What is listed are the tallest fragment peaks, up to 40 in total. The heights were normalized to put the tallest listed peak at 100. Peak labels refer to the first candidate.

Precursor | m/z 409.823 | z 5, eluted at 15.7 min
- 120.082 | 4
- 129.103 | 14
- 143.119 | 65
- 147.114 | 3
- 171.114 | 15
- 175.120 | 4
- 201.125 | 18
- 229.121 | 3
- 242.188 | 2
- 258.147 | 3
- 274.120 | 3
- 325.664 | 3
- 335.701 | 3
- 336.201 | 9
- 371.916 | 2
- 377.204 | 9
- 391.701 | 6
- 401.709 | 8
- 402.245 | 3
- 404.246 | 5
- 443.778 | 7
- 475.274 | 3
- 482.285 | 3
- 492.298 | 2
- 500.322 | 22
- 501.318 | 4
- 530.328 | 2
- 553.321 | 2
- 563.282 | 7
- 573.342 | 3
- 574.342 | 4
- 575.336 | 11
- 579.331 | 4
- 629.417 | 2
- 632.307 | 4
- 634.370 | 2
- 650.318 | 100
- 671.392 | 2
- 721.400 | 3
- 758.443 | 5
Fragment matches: 175.120 y1+; 482.285 y4+; 553.321 y5+; 391.701 y8++; 492.298 b5+
Suggested sequence: AAHVLKQEMLAAGGDAAVHR
Confidence in the match: 90%
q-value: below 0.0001
From protein: Dihydropteroate synthase (DEACI_0549, A0A8S0Y1S9)
Organism: Acididesulfobacillus acetoxydans
Observed mass: 2044.079 Da

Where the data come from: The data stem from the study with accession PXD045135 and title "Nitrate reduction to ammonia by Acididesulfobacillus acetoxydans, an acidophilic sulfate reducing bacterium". Organism of origin: Acididesulfobacillus acetoxydans. Experimental condition: strain: DSM 29876; material: cells; medium: anoxic basal medium with glycerol and yeast extract; time: mid-exponential phase; treatment: nitrate as electron acceptor (20 mM nitrate). The digesting enzyme was trypsin. Fragmentation: HCD; instrument: Orbitrap Exploris 480.